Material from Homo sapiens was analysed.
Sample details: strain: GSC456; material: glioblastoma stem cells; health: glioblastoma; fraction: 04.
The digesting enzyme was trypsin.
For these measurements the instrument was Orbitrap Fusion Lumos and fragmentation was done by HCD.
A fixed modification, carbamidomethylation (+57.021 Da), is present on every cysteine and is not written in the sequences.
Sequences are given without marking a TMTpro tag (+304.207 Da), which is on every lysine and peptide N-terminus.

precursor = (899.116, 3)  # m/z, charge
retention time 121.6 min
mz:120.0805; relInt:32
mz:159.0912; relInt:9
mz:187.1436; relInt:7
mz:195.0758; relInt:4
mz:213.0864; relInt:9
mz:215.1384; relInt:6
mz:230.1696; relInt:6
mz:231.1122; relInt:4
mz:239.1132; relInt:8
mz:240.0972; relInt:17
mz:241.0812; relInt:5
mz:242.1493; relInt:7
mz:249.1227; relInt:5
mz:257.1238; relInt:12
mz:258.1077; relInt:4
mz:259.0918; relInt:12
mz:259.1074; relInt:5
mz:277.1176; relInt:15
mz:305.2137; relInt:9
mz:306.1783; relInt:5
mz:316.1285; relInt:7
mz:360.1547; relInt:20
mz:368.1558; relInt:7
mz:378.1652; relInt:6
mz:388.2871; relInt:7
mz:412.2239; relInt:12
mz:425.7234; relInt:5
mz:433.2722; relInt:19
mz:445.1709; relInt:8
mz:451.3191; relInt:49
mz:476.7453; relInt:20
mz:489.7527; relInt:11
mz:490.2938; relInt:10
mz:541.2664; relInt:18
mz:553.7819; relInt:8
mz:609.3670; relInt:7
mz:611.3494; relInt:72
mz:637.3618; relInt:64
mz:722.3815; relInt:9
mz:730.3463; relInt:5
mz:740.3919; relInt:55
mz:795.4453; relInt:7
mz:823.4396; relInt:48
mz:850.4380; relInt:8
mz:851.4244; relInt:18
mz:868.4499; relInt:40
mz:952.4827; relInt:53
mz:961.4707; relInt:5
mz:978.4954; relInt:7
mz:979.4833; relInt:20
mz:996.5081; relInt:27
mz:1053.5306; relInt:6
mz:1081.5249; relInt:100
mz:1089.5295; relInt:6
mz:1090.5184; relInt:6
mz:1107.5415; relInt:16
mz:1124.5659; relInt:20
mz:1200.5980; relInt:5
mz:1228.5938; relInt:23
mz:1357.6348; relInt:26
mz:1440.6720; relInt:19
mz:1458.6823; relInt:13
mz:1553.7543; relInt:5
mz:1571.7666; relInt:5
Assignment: QGFWEEFETLQQQECK (99%)
Formula: C108[13C]14H181N25[15N]4O37S
Calculated mass: 2694.3245 Da
Matched intensity: 89%
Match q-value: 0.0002
Protein: Tyrosine-protein phosphatase non-receptor type 11 (PTPN11, Q06124)
Residues: 245-260
Order not shown by the fragments: none
Ion assignments: [(120.0805, "imm. F"), (159.0912, "imm. W"), (187.1436, "int(TL-28)"), (215.1384, "int(TL)"), (240.0972, "int(QE-18)"), (241.0812, "int(EE-18)"), (242.1493, "int(LQ)"), (249.1227, "int(EF-28)"), (257.1238, "int(QQ)"), (258.1077, "int(QE)"), (259.0918, "int(EE)"), (259.1074, "int(EF-18)"), (277.1176, "int(EF)"), (305.2137, "tag ion"), (306.1783, "y2(2+)"), (316.1285, "int(WE)"), (360.1547, "int(FET-18)"), (378.1652, "int(FET)"), (425.7234, "y4-18(2+)"), (433.2722, "b1"), (445.1709, "int(WEE)"), (451.3191, "y1"), (489.7527, "y5-18(2+)"), (490.2938, "b2"), (553.7819, "y6-18(2+)"), (609.3670, "a3"), (611.3494, "y2"), (637.3618, "b3"), (722.3815, "y3-18"), (740.3919, "y3"), (795.4453, "a4"), (823.4396, "b4"), (850.4380, "y4-18"), (851.4244, "y4-17"), (868.4499, "y4"), (952.4827, "b5"), (978.4954, "y5-18"), (979.4833, "y5-17"), (996.5081, "y5"), (1053.5306, "a6"), (1081.5249, "b6"), (1107.5415, "y6-17"), (1124.5659, "y6"), (1200.5980, "a7"), (1228.5938, "b7"), (1357.6348, "b8"), (1440.6720, "b9-18"), (1458.6823, "b9"), (1553.7543, "b10-18"), (1571.7666, "b10")]